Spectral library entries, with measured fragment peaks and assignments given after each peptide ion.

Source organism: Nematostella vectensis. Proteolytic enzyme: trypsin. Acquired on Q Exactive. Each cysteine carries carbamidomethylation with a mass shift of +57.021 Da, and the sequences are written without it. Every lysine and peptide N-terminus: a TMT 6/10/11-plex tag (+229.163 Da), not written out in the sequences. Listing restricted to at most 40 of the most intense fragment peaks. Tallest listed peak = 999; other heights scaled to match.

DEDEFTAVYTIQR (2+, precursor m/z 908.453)
120.081 213 F immonium
136.075 220 Y immonium
140.047 145
158.092 146 y1-17
175.119 999 y1
176.159 264
188.159 178
230.170 917 whole tag
286.150 149 y2-17
288.202 475
317.201 297 a1
345.196 315 b1
376.239 206
404.233 262
417.245 343
474.238 125 b2
589.265 490 b3
616.312 332
619.303 382
718.307 204 b4
865.377 116 b5
878.408 349
886.936 189
899.948 263
938.420 308
948.412 239 b6-18
966.424 163 b6
1019.452 182 b7-18
1037.459 263 b7
1093.655 466
1136.528 164 b8
1198.527 148
1200.515 152
1227.633 150 y10
1400.582 164
1413.601 147
1472.705 178
1641.742 170
1658.755 300
1659.760 801
Match confidence: near certain, 99%

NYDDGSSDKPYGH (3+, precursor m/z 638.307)
110.071 672 H immonium
136.075 39 Y immonium
156.076 999 y1
167.092 79
195.087 143 y2-18
213.097 610 y2
230.169 921 whole tag
233.127 78 internal PY-28
261.122 35 internal PY
313.242 52
318.143 50 internal PYG
330.268 60
344.211 139 b1
358.227 106
376.159 79 y3
386.144 38
457.295 54
473.212 223 y4
473.287 38 internal DK
479.279 32 a2
560.321 45 internal SDK
618.378 31 internal KPY
675.399 48 internal KPYG
704.374 33
737.326 236 b4
794.347 101 b5
830.468 103 y5
863.368 33 b6-18
881.378 45 b6
1013.541 80
1083.437 220 b8
1100.461 37
1412.698 103 a9
1422.682 33 b9-18
1440.693 318 b9
1537.746 35 b10
1672.812 100 a11
1700.806 62 b11
1757.827 72 b12
1864.885 184
Match confidence: near certain, 99%

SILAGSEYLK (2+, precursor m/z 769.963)
110.071 125
112.087 71
120.081 122
136.075 150 Y immonium
158.092 83
175.118 410
176.159 203
188.159 106
230.169 999 whole tag
248.180 97
289.206 79 a1
317.201 338 b1
376.274 390 y1
402.290 103 a2
430.285 268 b2
475.270 83
489.359 98 y2
543.369 238 b3
588.352 104
614.405 163 b4
652.421 122 y3
671.428 66 b5
723.375 67
779.376 391
816.463 148
887.501 121 b7
894.403 65
925.515 181 y6
963.531 69
996.553 188 y7
1050.564 105 b8
1109.638 142 y8
1130.561 91
1163.648 66 b9
1363.605 103
1380.637 419
1381.779 236
1494.742 142
1519.795 235
1521.726 70
Match confidence: near certain, 99%